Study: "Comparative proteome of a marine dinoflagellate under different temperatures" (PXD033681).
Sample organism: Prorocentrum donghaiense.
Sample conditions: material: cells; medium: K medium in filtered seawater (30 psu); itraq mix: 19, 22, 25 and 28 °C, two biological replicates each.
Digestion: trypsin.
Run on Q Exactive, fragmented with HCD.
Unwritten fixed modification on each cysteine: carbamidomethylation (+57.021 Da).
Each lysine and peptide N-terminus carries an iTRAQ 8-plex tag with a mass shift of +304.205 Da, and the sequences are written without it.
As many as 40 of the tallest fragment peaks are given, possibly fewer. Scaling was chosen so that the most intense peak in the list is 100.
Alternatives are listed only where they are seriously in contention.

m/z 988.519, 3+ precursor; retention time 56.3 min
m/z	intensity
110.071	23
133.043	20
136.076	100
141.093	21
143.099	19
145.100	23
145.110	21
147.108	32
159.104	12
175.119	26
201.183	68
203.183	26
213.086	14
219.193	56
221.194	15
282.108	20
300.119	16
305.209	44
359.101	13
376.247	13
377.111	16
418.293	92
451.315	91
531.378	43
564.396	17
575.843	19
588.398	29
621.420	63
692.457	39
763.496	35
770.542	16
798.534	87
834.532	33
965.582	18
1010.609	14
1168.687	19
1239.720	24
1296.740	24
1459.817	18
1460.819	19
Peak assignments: 451.32 = y1 +K, 564.40 = y2 +I, 621.42 = y3 +G, 692.46 = y4 +A, 763.50 = y5 +A, 834.53 = y6 +A, 965.58 = y7 +M, 418.29 = b1 +I, 531.38 = b2 +L, 588.40 = b3 +G, 798.53 = b5 +PL, 1010.61 = b7 +PD, 1168.69 = b9 +SA, 1239.72 = b10 +A, 1296.74 = b11 +G, 1459.82 = b12 +Y, 770.54 = a5, 213.09 = int. PD, 282.11 = int. PDS-18, 300.12 = int. PDS, 359.10 = int. CSE-18, 377.11 = int. CSE, 133.04 = immonium C(cam), 136.08 = immonium Y, 305.21 = tag ion, 1460.82 = b12 iso1
Suggested sequence: ILGPLPDSAAGYCSEYMAAAGIK (confidence 0.99)
Elemental formula: C118[13C]14H211N31[15N]2O39S2; Theoretical neutral mass: 2962.5394 Da; Explained intensity: 71%; Backbone bonds with an ion: 16 of 22; Neutral mass: 2962.535 Da